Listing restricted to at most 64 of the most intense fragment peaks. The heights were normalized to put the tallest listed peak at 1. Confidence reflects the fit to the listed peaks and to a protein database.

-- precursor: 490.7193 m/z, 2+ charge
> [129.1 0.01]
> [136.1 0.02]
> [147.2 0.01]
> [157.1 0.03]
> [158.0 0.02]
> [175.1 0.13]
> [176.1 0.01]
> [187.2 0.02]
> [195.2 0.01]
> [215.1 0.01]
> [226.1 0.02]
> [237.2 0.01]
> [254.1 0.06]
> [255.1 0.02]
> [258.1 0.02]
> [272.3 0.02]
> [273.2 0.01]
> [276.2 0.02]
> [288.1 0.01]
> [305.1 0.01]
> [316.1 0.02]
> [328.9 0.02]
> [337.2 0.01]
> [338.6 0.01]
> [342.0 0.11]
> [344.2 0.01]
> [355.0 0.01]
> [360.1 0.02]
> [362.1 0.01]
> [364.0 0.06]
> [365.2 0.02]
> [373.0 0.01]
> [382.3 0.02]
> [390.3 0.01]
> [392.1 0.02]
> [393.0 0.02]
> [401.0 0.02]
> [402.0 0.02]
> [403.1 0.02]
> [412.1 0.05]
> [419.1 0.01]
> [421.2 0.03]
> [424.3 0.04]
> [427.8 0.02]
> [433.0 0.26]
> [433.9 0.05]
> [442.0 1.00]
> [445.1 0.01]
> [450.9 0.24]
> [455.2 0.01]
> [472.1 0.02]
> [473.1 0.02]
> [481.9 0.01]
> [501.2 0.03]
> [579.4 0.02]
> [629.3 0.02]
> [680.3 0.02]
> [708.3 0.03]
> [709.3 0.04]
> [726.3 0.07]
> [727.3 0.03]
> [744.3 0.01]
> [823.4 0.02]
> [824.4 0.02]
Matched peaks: no assignments
Peptide: none found
Neutral mass: 979.424 Da

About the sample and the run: The sample analysed here came from Mus musculus. The mass spectrometer used for acquisition was Orbitrap Fusion Lumos. Fragment m/z values are accurate only to about 0.5.